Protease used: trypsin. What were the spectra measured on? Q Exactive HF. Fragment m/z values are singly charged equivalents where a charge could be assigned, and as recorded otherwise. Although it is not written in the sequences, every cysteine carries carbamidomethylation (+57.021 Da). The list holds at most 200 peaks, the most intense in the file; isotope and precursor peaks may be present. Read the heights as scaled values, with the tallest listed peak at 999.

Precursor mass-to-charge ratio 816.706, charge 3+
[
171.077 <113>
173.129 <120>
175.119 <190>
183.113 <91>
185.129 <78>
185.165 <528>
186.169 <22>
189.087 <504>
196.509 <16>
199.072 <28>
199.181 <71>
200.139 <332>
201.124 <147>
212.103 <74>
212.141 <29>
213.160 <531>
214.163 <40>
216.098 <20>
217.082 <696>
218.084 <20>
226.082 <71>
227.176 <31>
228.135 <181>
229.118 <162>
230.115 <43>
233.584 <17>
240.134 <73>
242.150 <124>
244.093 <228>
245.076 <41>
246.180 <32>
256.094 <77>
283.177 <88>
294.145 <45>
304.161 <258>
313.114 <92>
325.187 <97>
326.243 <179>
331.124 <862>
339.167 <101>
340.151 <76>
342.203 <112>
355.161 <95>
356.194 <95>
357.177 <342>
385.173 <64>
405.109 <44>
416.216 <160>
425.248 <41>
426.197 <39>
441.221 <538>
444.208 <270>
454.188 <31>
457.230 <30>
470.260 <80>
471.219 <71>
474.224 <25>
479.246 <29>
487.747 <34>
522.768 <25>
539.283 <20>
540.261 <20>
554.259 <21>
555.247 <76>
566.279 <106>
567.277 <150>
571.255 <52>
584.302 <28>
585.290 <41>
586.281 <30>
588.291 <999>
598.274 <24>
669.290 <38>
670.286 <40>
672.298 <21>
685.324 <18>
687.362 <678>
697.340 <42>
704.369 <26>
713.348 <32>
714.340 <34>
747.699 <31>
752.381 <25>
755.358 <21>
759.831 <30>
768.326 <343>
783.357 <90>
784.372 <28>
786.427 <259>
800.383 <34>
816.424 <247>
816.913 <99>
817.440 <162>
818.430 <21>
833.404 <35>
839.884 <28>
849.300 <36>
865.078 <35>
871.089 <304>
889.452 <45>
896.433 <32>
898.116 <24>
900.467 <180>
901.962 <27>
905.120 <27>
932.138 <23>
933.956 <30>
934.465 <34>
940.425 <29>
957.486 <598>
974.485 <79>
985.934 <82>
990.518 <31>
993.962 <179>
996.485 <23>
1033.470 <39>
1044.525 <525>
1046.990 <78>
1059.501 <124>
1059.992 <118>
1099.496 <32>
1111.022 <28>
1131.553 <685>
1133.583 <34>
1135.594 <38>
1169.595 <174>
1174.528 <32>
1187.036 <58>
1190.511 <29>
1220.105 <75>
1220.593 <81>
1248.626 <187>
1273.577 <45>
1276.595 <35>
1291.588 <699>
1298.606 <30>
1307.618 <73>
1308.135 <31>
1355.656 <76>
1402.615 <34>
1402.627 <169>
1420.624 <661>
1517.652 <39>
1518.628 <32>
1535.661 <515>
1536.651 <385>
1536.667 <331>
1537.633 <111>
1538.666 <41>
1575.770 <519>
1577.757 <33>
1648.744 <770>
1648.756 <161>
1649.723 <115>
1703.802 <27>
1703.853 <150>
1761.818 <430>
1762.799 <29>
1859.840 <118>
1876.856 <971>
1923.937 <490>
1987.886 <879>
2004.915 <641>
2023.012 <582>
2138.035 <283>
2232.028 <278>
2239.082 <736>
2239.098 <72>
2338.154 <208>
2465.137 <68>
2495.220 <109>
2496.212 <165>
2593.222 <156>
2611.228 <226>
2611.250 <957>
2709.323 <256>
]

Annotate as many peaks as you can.
175.119 -> y1, 304.161 -> y2, 441.221 -> y3, 588.291 -> y4, 687.362 -> y5, 786.427 -> y6, 900.467 -> y7, 957.486 -> y8, 479.246 -> y8^2, 1044.525 -> y9, 522.768 -> y9^2, 1131.553 -> y10, 566.279 -> y10^2, 1291.588 -> y11, 1420.624 -> y12, 1535.661 -> y13, 768.326 -> y13^2, 1648.744 -> y14, 1761.818 -> y15, 1876.856 -> y16, 2004.915 -> y17, 1059.501 -> y18^2, 2232.028 -> y19, 217.082 -> b2, 331.124 -> b3, 444.208 -> b4, 800.383 -> b7, 571.255 -> y4-NH3, 1273.577 -> y11-H2O, 1402.627 -> y12-H2O, 1517.652 -> y13-H2O, 1518.628 -> y13-NH3, 1859.840 -> y16-NH3, 1987.886 -> y17-NH3, 993.962 -> y17-H2O^2, 199.072 -> b2-H2O, 313.114 -> b3-H2O, 426.197 -> b4-H2O, 554.259 -> b5-H2O, 555.247 -> b5-NH3, 669.290 -> b6-H2O, 783.357 -> b7-NH3, 896.433 -> b8-NH3, 189.087 -> a2, 416.216 -> a4, 199.181 -> int LI-CO, 200.139 -> int NL-CO, 201.124 -> int DL-CO, 216.098 -> int EN-CO, 226.082 -> int EN-H2O, 227.176 -> int LI, 228.135 -> int NL, 229.118 -> int DL, 242.150 -> int LQ, 244.093 -> int EN, 245.076 -> int DE, 339.167 -> int ENL-H2O, 342.203 -> int DLI, 356.194 -> int NLQ, 357.177 -> int ENL, 405.109 -> int DEC, 457.230 -> int DLID, 470.260 -> int LQDL, 471.219 -> int NLQD, 218.084 -> b2+i, 1536.651 -> y13+i, 1536.667 -> y13+i

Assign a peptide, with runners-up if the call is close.
SENLQDLIDECSSGNVVFHER (prob. 0.99)

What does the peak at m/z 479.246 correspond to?
The peak at m/z 479.246 belongs to y8^2, i.e. the last 8 residues (GNVVFHER), charge 2+.

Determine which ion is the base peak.
What appears at m/z 588.291 is y4, namely the last 4 residues (FHER), charge 1+.

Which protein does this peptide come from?
calcium/calmodulin-dependent protein kinase (SMACR_04619, A0A8S9A796), residues 222 to 242.

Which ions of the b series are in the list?
b2, b3, b4 and b7.